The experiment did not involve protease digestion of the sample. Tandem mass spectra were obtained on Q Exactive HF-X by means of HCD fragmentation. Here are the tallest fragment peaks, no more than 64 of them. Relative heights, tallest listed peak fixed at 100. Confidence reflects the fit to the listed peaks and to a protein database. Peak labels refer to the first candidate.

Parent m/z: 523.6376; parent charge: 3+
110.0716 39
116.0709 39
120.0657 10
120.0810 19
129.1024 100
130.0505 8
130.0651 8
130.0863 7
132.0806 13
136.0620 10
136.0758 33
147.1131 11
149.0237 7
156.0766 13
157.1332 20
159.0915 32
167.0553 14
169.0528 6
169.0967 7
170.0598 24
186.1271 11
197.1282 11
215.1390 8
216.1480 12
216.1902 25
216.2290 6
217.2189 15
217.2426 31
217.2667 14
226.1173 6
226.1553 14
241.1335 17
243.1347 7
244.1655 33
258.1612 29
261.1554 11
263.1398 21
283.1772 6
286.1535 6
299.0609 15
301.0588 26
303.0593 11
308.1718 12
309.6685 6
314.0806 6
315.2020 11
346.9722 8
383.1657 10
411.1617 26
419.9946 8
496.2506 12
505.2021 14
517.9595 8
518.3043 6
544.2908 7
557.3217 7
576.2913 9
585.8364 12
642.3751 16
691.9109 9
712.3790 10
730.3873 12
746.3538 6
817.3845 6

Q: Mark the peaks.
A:
imm. H 110.07
y1-H2O 129.10
y1-NH3 130.09
imm. Y 136.08
y1 147.11
imm. W 159.09
y2-H2O 226.16
y2 244.17
a2 258.16
b2 286.15
int. LGH 308.17
y3 315.20
prec-NH3³⁺ 517.96
y9²⁺ 557.32
y10²⁺ 585.84
y11²⁺ 642.38
y12²⁺ 691.91

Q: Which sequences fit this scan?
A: WVLGHLKEYKAPK
Confidence in the match: confident, 99%

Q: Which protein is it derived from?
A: phosphoglycerate mutase (2,3-diphosphoglycerate-dependent) (HERILL_LOCUS7017, A0A7R8YVS6), residues 54 to 66.

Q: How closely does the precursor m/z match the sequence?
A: Expected m/z 523.6364; deviation +2.2 ppm.